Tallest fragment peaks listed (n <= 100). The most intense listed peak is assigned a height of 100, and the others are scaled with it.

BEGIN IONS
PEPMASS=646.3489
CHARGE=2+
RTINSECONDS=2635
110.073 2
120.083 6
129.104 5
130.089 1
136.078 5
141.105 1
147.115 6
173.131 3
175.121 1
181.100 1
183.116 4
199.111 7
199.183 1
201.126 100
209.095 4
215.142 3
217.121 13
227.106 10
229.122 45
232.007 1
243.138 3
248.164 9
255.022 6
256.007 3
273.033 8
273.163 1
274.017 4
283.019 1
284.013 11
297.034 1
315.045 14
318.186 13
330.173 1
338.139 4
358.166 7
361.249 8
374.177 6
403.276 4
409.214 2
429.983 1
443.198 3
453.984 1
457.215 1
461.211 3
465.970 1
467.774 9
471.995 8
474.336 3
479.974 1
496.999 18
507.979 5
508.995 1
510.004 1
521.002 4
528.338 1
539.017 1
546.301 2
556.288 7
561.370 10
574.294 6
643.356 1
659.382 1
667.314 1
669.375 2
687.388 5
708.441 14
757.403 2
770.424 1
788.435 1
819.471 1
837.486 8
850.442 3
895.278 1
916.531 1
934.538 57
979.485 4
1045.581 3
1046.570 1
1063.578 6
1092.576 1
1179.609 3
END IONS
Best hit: DLEPQ(deam)FSIITK (high, 99%)
Bonds covered: 9 of 10
Protein: P2X purinoceptor 6 (P2RX6, O15547)
Residues: 68-78
Organism: Homo sapiens
Fragment annotation: 120.083 (F immonium), 129.104 (y1-18), 130.089 (y1-17), 147.115 (y1), 199.111 (internal EP-28), 201.126 (a2), 209.095 (internal EP-18), 215.142 (internal IT), 227.106 (internal EP), 229.122 (b2), 243.138 (internal LE), 248.164 (y2), 330.173 (a3), 358.166 (b3), 361.249 (y3), 374.177 (internal PQ(deam)F), 461.211 (internal PQ(deam)FS), 467.774 (y8(2+)), 474.336 (y4), 561.370 (y5), 574.294 (internal PQ(deam)FSI), 708.441 (y6), 819.471 (y7-18), 837.486 (y7), 916.531 (y8-18), 934.538 (y8), 1045.581 (y9-18), 1063.578 (y9)

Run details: Derived from Homo sapiens. Protease for the digest: trypsin. For these spectra the fragmentation method was HCD.